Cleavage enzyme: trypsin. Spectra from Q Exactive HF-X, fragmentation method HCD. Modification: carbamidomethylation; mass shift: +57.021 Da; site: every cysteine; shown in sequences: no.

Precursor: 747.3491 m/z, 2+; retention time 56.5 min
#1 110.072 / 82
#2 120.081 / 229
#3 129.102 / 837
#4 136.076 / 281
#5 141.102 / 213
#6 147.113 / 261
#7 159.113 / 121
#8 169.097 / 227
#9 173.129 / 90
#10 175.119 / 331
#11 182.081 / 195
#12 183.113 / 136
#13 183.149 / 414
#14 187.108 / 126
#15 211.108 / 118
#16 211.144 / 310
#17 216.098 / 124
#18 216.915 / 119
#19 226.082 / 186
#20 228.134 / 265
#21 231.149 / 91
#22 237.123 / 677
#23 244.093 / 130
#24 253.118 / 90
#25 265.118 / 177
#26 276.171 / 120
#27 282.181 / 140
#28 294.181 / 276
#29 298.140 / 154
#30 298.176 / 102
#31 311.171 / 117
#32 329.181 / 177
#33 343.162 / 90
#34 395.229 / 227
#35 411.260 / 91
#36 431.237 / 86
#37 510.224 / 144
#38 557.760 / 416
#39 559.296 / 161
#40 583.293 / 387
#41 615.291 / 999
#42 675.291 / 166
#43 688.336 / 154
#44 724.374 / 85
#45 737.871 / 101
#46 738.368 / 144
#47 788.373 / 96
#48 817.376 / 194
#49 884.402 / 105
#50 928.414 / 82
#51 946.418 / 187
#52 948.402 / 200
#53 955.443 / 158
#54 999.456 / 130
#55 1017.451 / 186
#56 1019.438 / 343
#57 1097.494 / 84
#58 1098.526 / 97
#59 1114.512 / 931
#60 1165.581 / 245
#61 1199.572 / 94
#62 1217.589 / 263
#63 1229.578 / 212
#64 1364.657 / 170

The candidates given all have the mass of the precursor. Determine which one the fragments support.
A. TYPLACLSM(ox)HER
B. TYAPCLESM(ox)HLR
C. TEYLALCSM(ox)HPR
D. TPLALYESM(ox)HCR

A

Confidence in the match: near certain, 99%
Fragment assignments: 175.119 (y1); 675.291 (y5); 788.373 (y6); 948.402 (y7); 1019.438 (y8); 510.224 (y8^2+); 1229.578 (y10); 615.291 (y10^2+); 265.118 (b2); 724.374 (y6-CH4SO); 884.402 (y7-CH4SO); 955.443 (y8-CH4SO); 1114.512 (y9-H2O); 557.760 (y9-H2O^2+); 1165.581 (y10-CH4SO); 583.293 (y10-CH4SO^2+); 237.123 (a2); 282.181 (internal PLA); 110.072 (imm(H)); 136.076 (imm(Y))